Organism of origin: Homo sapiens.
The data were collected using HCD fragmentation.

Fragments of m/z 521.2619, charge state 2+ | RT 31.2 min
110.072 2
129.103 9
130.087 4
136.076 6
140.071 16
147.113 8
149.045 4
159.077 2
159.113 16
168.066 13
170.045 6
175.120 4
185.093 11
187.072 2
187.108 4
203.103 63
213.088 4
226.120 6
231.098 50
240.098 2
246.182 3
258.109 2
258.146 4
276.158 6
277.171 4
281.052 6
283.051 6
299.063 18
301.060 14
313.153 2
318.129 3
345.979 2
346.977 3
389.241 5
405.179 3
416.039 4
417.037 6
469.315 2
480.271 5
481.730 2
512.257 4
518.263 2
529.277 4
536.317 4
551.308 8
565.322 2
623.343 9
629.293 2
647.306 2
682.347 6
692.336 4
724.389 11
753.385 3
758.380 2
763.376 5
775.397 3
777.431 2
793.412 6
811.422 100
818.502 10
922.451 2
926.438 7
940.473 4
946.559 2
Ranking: {"TESTSFLEK": "99%"}
PTMs: none
Theoretical neutral mass: 1040.5026 Da
Mass error: +6.4 ppm
Explained intensity: 55%
Protein: Proteasome subunit alpha type-6 (PSMA6, P60900)
Position in protein: 173-181
Observed mass: 1040.509 Da
Order taken from the database: S5-F6
Peak assignments: 811.422 [y7], 203.103 [a2], 231.098 [b2], 724.389 [y6], 623.343 [y5], 129.103 [y1-H2O], 147.113 [y1], 793.412 [y7-H2O], 276.158 [y2], 389.241 [y3], 512.257 [parent-H2O++], 130.087 [y1-NH3], 258.146 [y2-H2O], 213.088 [b2-H2O], 940.473 [y8], 318.129 [b3], 922.451 [y8-H2O]